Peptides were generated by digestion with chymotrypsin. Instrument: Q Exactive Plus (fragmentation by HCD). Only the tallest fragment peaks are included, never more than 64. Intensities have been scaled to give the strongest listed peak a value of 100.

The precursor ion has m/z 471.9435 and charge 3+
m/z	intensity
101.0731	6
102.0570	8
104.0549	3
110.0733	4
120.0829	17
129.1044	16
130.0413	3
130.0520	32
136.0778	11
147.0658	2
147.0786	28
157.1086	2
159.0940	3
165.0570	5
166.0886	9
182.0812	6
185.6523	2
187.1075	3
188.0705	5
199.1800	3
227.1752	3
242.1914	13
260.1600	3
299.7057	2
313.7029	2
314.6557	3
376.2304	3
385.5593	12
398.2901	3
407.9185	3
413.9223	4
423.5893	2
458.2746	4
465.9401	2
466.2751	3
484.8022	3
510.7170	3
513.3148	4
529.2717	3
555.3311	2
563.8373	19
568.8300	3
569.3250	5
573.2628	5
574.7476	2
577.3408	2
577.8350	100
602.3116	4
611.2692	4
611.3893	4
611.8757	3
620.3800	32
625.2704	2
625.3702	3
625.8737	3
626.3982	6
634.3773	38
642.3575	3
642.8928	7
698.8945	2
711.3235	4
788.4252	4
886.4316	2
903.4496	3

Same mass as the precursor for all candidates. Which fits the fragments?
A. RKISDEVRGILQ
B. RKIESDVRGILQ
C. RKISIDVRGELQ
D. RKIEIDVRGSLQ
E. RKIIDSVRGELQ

E, namely RKIIDSVRGELQ. Match counts for b and y ions: 5 for A, 5 for B, 8 for C, 5 for D and 11 for E.

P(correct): 99%
Fragment matches:
- 147.0786: y1
- 260.1600: y2
- 788.4252: y7
- 903.4496: y8
- 398.2901: b3
- 626.3982: b5
- 313.7029: b5 2+
- 484.8022: b8 2+
- 513.3148: b9 2+
- 577.8350: b10 2+
- 634.3773: b11 2+
- 130.0520: y1-NH3
- 886.4316: y8-NH3
- 568.8300: b10-H2O 2+
- 569.3250: b10-NH3 2+
- 625.3702: b11-H2O 2+
- 465.9401: p-H2O 3+
- 187.1075: int. SV
- 199.1800: int. II-CO
- 227.1752: int. II
- 466.2751: p-H2O 3+ 13C
- 625.8737: b11-H2O 2+ 13C